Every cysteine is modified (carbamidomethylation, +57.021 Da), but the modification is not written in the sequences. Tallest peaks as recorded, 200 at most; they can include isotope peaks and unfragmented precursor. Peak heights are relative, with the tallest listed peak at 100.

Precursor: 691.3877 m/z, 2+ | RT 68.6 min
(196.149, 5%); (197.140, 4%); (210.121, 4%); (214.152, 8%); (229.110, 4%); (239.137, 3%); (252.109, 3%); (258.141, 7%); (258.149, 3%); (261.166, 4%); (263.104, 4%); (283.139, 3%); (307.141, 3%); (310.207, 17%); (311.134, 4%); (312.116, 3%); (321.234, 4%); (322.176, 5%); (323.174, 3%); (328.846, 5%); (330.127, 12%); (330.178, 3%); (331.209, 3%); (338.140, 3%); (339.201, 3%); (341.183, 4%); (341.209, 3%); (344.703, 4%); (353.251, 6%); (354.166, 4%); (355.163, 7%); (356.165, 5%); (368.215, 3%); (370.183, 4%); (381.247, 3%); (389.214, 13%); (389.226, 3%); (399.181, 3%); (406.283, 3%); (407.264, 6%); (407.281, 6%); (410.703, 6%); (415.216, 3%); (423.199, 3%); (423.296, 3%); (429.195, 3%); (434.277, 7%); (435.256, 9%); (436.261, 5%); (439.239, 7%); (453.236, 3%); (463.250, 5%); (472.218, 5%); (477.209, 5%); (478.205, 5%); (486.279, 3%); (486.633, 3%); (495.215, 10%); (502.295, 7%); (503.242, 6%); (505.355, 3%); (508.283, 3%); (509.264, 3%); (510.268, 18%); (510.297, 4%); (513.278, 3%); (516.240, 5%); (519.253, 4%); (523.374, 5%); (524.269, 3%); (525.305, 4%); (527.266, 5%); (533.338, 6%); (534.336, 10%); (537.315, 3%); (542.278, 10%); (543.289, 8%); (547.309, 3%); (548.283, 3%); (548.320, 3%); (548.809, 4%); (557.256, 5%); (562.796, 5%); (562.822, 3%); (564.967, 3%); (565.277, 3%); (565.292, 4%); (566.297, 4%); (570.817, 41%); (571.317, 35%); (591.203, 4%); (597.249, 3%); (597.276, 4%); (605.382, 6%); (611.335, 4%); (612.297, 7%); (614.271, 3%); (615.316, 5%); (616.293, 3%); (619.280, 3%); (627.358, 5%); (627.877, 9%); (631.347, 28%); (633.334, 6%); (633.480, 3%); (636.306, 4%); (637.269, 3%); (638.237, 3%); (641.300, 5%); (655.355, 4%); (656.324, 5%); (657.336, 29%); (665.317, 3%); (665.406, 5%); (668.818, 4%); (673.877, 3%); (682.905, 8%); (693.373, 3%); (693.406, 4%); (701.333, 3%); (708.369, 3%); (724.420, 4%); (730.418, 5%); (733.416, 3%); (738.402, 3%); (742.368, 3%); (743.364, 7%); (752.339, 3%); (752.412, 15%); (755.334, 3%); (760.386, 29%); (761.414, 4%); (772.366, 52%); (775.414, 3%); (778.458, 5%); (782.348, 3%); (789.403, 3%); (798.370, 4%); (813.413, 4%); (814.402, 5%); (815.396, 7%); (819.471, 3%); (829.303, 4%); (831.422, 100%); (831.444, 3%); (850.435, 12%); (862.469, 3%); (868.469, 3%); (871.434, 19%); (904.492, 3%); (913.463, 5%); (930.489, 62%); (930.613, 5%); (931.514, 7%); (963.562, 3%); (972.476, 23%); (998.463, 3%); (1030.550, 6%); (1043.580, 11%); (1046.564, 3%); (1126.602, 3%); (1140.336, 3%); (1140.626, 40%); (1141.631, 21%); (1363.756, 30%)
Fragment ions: 831.42 is y7 | 930.49 is y8 | 570.82 is y10(2+) | 1140.63 is y10 | 571.32 is y10(2+) 13C | 760.39 is y6 | 631.35 is y5 | 1141.63 is y10 13C | 389.21 is y3 | 330.13 is internal-AEE | 1043.58 is y9 | 534.34 is b5-NH3 | 435.26 is b4-NH3 | 214.15 is a2 | 743.36 is y6-NH3 | 502.30 is y4 | 434.28 is b4-H2O | 533.34 is b5-H2O | 322.18 is b3-NH3 | 436.26 is b4-NH3 13C | 814.40 is y7-NH3 | 913.46 is y8-NH3 | 627.36 is y11(2+) | 813.41 is y7-H2O | 258.15 is y2-NH3 | 339.20 is b3 | 381.25 is internal-PIVA | 733.42 is b7-H2O | 429.20 is internal-VAEE | 742.37 is y6-H2O | 513.28 is y9-H2O(2+) | 862.47 is b8-H2O | 423.30 is internal-LPIV
Possible sequences: {"QLPIVAEELNQK": 0.99}
Cleavages seen: 9 of 11
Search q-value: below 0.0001
Protein match: Aspartate--tRNA ligase, mitochondrial (msd1, O94242)
Position in protein: 382-393
Organism: Schizosaccharomyces pombe

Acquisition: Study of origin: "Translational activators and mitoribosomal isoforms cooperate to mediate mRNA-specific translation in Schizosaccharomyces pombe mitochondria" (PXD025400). The analysed material came from Schizosaccharomyces pombe 927. Sample details: material: mitochondria; extract: anti-cMyc immunoprecipitate. Enzymatic digestion was performed using trypsin. Source instrument: timsTOF Pro.